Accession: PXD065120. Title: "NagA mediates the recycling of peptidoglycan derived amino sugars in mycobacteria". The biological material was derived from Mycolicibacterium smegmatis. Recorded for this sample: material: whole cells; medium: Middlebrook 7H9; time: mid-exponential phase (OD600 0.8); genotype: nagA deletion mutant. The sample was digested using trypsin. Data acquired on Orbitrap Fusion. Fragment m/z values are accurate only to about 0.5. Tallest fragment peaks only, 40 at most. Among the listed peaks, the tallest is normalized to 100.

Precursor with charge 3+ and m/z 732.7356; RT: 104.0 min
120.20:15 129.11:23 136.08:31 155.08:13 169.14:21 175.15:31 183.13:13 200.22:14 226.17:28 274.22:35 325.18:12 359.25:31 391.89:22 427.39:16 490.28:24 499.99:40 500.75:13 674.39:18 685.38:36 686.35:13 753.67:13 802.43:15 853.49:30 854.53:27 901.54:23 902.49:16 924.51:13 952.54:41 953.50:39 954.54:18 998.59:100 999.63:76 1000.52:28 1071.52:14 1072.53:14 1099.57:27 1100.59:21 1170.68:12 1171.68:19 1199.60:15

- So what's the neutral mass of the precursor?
  It is 2195.185 Da, since (m/z − 1.00728) × 3 gives that value.

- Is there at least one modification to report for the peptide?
  None.

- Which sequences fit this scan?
  1. RGDGWLPAVFVPGAVSIDALR - 0.99

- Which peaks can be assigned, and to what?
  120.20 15 F immonium
129.11 23 a1
136.08 31 ?
155.08 13 ?
169.14 21 ?
175.15 31 y1
183.13 13 ?
200.22 14 ?
226.17 28 ?
274.22 35 ?
325.18 12 ?
359.25 31 y3
391.89 22 b7^2+
427.39 16 b8^2+
490.28 24 ?
499.99 40 y10^2+
500.75 13 ?
674.39 18 y6
685.38 36 b6
686.35 13 b6 13C
753.67 13 ?
802.43 15 ?
853.49 30 b8
854.53 27 ?
901.54 23 y9
902.49 16 y9 13C
924.51 13 a9
952.54 41 b9
953.50 39 ?
954.54 18 ?
998.59 100 y10
999.63 76 y10 13C
1000.52 28 ?
1071.52 14 ?
1072.53 14 ?
1099.57 27 b10
1100.59 21 b10 13C
1170.68 12 ?
1171.68 19 ?
1199.60 15 ?